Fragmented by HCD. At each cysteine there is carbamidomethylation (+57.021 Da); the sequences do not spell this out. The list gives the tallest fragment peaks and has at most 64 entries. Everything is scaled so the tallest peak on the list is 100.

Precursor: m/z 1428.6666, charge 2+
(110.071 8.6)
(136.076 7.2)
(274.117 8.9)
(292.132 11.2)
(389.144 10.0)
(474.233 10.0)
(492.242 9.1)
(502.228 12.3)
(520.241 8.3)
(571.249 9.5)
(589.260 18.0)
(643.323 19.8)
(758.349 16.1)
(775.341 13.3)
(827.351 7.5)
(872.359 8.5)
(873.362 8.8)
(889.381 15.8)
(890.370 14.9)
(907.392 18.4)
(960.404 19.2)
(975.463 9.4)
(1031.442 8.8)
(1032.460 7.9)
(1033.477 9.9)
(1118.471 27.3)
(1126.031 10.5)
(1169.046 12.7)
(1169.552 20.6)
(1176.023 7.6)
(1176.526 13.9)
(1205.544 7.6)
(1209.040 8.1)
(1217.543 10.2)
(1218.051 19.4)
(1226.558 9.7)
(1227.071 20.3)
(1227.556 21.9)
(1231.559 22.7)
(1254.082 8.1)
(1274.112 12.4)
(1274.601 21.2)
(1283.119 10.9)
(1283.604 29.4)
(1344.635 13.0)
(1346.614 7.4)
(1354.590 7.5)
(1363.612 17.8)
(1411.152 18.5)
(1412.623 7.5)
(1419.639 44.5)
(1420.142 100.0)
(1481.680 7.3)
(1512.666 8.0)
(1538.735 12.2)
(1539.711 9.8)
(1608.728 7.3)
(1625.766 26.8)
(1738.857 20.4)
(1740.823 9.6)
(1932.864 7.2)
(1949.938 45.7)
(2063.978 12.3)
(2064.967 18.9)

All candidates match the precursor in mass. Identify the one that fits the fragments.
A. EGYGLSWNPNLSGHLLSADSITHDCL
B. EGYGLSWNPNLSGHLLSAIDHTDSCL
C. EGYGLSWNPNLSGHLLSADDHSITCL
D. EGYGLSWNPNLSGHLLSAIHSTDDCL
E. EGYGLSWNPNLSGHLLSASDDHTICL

EGYGLSWNPNLSGHLLSASDDHTICL, candidate E.

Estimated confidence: very strong, 99%
Peak assignments:
110.071  imm. H
136.076  imm. Y
274.117  internal SW
292.132  y2
389.144  b4-H2O
492.242  a5
502.228  b5-H2O
520.241  b5
589.260  b6-H2O
643.323  y5
758.349  y6
775.341  b7-H2O
873.362  y7
889.381  b8-H2O
890.370  b8-NH3
907.392  b8
960.404  y8
975.463  y18++
1031.442  y9
1118.471  b10
1169.046  y21++
1169.552  y21++ 13C
1176.023  b22++
1176.526  b22++ 13C
1217.543  b23-H2O++
1218.051  b23-NH3++
1226.558  b23++
1231.559  b11
1254.082  y23++
1274.112  b24-H2O++
1274.601  b24-NH3++
1283.119  b24++
1344.635  y12
1354.590  b25-NH3++
1419.639  precursor-H2O++
1420.142  precursor-NH3++
1481.680  y13
1512.666  b14
1538.735  y14
1608.728  b15-NH3
1625.766  b15
1738.857  b16
1949.938  y18
2063.978  y19
2064.967  y19 13C